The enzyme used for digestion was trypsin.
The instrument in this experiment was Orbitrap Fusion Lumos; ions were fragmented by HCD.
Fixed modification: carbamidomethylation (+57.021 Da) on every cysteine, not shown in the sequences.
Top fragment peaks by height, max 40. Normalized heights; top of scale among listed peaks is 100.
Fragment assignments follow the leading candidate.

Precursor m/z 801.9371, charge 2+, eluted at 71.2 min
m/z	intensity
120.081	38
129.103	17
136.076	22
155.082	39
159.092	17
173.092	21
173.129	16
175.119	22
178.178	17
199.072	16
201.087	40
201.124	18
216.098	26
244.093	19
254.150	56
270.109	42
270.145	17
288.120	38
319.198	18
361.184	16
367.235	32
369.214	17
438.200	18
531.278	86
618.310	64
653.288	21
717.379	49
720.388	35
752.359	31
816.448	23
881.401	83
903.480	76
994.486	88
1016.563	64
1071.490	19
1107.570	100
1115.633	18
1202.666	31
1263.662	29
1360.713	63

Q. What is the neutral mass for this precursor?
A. A neutral mass of 1601.860 Da follows from (m/z − 1.00728) × 2.

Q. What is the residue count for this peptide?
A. A total of 16 residues.

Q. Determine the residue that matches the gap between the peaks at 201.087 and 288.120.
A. That is a gap of 87.033, so it matches serine (S) (residue mass 87.032).

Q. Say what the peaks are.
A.
| m/z | ion |
|---|---|
| 319.198 | y3 |
| 531.278 | y5 |
| 618.310 | y6 |
| 717.379 | y7 |
| 816.448 | y8 |
| 903.480 | y9 |
| 1016.563 | y10 |
| 1115.633 | y11 |
| 1202.666 | y12 |
| 201.087 | b2 |
| 288.120 | b3 |
| 129.103 | y1-H2O |
| 201.124 | y2-NH3 |
| 270.109 | b3-H2O |
| 173.092 | a2 |

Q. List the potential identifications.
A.
- AESLSVLSVVSPDTAK | 99%

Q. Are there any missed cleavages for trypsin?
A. Missed cleavages: none.

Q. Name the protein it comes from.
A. Microtubule-associated protein 1A (Map1a, Q9QYR6, Mus musculus), residues 1137 to 1152.